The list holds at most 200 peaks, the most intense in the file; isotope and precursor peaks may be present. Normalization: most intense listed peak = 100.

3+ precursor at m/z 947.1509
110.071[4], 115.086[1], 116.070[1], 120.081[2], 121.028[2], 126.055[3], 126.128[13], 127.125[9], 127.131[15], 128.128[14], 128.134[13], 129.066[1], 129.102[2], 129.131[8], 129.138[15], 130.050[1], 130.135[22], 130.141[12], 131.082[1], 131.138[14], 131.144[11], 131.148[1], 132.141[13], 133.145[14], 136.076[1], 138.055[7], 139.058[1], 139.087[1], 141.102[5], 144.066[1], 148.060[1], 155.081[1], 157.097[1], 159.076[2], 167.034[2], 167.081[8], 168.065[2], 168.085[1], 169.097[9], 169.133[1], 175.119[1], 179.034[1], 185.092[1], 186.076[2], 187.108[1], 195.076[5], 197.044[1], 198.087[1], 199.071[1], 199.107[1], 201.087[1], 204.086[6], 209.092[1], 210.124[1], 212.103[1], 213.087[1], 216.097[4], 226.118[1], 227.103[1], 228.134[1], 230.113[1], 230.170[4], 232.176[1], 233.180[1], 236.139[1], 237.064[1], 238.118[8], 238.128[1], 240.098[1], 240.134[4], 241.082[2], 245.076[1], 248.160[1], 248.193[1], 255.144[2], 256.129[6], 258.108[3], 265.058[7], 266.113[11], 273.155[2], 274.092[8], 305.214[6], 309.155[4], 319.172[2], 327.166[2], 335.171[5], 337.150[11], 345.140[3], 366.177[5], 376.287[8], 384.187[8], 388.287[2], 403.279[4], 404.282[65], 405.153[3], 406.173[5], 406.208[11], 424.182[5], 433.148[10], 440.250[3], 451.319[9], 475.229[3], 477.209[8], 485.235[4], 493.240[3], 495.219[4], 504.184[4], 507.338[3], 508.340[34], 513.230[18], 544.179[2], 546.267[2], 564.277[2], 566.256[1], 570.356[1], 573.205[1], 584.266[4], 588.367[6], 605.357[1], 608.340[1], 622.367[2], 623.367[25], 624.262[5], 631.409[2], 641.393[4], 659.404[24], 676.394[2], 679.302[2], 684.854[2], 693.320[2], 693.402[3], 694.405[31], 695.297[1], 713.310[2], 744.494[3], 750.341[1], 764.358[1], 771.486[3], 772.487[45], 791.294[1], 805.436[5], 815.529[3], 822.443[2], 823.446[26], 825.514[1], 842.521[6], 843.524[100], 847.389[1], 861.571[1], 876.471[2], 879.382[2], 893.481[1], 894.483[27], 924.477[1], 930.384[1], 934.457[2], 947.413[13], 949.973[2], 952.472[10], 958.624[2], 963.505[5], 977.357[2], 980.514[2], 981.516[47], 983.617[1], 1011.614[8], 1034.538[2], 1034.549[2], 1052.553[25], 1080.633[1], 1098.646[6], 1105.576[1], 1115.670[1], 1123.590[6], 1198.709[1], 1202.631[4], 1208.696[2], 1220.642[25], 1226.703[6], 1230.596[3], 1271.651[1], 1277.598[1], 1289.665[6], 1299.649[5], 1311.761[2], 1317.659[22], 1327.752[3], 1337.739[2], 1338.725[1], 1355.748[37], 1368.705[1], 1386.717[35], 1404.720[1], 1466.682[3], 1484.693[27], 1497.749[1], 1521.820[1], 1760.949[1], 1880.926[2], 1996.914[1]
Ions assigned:
126.128: reporter ion
127.125: reporter ion
127.131: reporter ion
128.128: reporter ion
128.134: reporter ion
129.131: reporter ion
129.138: reporter ion
130.135: reporter ion
130.141: reporter ion
131.082: SA-CO internal
131.138: reporter ion
131.144: reporter ion
131.148: reporter ion
132.141: reporter ion
133.145: reporter ion
141.102: AP-CO internal
157.097: PS-CO internal
159.076: SA internal
167.081: PS-H2O internal
168.085: PS-H2O internal 13C
169.097: AP internal
185.092: PS internal
198.087: SQ-H2O internal
199.107: EP-CO internal
201.087: AE internal
209.092: EP-H2O internal
212.103: AAS-H2O internal
216.097: SQ internal
227.103: EP internal
230.113: AAS internal
237.064: PS[+79.9663]-CO internal
238.118: PSA-H2O internal
240.098: QE-H2O internal
240.134: APA internal
256.129: PSA internal
258.108: QE internal
265.058: PS[+79.9663] internal
305.214: cleaved tag
327.166: APAS internal
345.140: SQE internal
376.287: a1+
384.187: PASQ internal
404.282: b1+
433.148: PS[+79.9663]PA internal
440.250: PSALA internal
451.319: y1+
504.184: PS[+79.9663]PAA internal
508.340: y2+
513.230: PASQE internal
570.356: b3-H2O+
588.367: b3+
605.357: y3-H2O+
623.367: y3+
631.409: a4+
641.393: b4-H2O+
659.404: b4+
676.394: y4-H2O+
694.405: y4+
744.494: a5+
772.487: b5+
805.436: y5-H2O+
815.529: a6+
823.446: y5+
825.514: b6-H2O+
843.524: b6+
876.471: y6-H2O+
894.483: y6+
949.973: y17-H3PO4++
963.505: y7-H2O+
981.516: y7+
983.617: a8+
1011.614: b8+
1034.549: y8-H2O+
1052.553: y8+
1080.633: b9-H2O+
1098.646: b9+
1105.576: y9-H2O+
1123.590: y9+
1198.709: a10+
1202.631: y10-H2O+
1208.696: b10-H2O+
1220.642: y10+
1226.703: b10+
1289.665: y11-H3PO4+
1327.752: a11+
1337.739: b11-H2O+
1338.725: b11-NH3+
1355.748: b11+
1386.717: y12-H3PO4+
1466.682: y12-H2O+
1484.693: y12+
1521.820: b13-H3PO4+
1760.949: b16-H3PO4+
1996.914: y17+
Ranked matches:
- [+304.2071]-VPSALAPASQEPS[+79.9663]PAASAEADGK[+304.2071] (99%)
Molecular formula: C107[13C]14H198N27[15N]4O44P; Precursor mass error: +0.4 ppm; Intensity explained: 77%; From protein: Dynamin-1-like protein (Dnm1l, O35303)

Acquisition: Organism of origin: Rattus norvegicus. Recorded for this sample: material: hippocampus; time: young adult (8 weeks old at start); extract: phosphopeptide enrichment; tmt mix: ethanol gavage and water gavage rats; fraction: 3. The digestion used trypsin. Spectrometer: Q Exactive HF.